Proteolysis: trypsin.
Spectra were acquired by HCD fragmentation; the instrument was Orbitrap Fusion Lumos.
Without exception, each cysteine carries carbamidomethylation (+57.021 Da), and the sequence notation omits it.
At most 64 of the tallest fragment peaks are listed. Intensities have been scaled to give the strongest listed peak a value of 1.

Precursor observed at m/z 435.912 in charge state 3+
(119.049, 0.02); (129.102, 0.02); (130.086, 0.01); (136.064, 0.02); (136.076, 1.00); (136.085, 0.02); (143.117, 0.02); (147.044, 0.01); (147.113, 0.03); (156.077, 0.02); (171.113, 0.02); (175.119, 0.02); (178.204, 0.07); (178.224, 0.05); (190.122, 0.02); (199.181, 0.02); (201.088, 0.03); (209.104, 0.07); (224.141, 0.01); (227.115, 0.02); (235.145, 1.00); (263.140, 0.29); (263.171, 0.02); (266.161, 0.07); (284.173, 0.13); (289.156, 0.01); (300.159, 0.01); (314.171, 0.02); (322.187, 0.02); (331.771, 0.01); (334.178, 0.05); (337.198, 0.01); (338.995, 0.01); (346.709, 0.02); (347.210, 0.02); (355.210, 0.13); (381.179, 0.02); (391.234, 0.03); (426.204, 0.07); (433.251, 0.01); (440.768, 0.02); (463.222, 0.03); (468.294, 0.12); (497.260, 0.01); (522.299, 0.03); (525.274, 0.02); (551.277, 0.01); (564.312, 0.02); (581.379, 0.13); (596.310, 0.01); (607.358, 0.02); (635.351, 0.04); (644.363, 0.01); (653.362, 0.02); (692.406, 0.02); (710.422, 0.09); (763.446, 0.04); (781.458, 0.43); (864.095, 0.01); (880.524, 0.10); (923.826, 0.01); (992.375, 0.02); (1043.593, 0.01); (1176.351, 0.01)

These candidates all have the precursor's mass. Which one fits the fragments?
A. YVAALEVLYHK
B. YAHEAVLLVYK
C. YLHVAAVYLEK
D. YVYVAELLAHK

Choice D, YVYVAELLAHK. Matching the b and y ions to the spectrum gives 6 for A, 1 for B, 1 for C and 16 for D.

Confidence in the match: confident
Annotated peaks: 136.076 (Imm-Y), 235.145 (a2), 781.458 (y7), 263.140 (b2), 355.210 (y3), 284.173 (y2), 581.379 (y5), 468.294 (y4), 880.524 (y8), 710.422 (y6), 426.204 (b3), 209.104 (int AH), 266.161 (y2-18), 334.178 (int YVA), 763.446 (y7-18), 463.222 (int YVAE), 522.299 (y9^2), 201.088 (int AE), 391.234 (y7^2), 147.113 (y1), 322.187 (int LAH), 129.102 (y1-18), 171.113 (int VA), 314.171 (int AEL), 653.362 (prec^2), 440.768 (y8^2), 692.406 (y6-18), 143.117 (int VA-28), 346.709 (y6-18^2), 525.274 (b4), 130.086 (y1-17), 1043.593 (y9), 596.310 (b5), 300.159 (int VAE), 337.198 (y3-18)